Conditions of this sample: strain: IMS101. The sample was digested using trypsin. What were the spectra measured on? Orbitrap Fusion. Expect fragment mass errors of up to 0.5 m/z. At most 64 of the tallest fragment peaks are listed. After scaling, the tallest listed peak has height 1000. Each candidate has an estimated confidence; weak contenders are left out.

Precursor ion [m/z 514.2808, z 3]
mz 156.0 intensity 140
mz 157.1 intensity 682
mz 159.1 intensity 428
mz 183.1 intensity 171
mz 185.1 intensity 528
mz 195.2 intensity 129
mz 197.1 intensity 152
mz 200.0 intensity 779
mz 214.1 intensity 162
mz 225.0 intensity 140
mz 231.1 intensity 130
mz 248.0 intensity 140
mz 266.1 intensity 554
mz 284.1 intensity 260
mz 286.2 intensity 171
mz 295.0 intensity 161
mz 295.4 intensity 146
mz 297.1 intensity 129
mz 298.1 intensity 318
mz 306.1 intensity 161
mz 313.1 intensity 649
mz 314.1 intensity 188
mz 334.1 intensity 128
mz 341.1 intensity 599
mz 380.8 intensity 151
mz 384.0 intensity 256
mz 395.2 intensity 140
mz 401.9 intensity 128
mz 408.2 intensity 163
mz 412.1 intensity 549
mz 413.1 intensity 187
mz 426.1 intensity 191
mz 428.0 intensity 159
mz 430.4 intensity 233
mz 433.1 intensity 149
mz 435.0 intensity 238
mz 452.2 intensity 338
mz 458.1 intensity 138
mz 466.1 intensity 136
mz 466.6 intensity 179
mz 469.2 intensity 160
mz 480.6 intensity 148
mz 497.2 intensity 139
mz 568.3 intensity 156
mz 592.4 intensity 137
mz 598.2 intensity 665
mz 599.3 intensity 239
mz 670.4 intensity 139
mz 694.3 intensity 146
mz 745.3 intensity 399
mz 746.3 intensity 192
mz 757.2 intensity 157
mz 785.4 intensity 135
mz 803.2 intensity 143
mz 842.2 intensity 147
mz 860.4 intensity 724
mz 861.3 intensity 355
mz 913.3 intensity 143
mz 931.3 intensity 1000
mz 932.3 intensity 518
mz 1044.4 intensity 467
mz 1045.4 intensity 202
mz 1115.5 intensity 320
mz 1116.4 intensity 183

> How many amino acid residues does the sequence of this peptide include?
A total of 14 residues.

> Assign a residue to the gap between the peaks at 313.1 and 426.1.
Between the peaks lies a gap of 113.0, matching leucine or isoleucine (L/I), for which the residue mass is 113.1.

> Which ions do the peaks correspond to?
284.1 = y2 +HK | 341.1 = y3 +G | 412.1 = y4 +A | 598.2 = y5 +W | 745.3 = y6 +F | 860.4 = y7 +D | 931.3 = y8 +A | 466.6 = y8++ | 1044.4 = y9 +L | 1115.5 = y10 +A | 185.1 = b2 +IA | 313.1 = b3 +Q | 426.1 = b4 +L | 497.2 = b5 +A | 266.1 = y2-H2O | 395.2 = y4-NH3 | 913.3 = y8-H2O | 295.0 = b3-H2O | 408.2 = b4-H2O | 592.4 = b6-H2O | 157.1 = a2 | 469.2 = a5 | 159.1 = immonium W | 413.1 = y4 isotope | 599.3 = y5 isotope | 746.3 = y6 isotope | 861.3 = y7 isotope | 932.3 = y8 isotope | 1045.4 = y9 isotope | 1116.4 = y10 isotope

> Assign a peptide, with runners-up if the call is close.
IAQLALADFWAGHK (0.99)

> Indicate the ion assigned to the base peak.
m/z 931.3 represents y8, namely the last 8 residues (ADFWAGHK), charge 1+.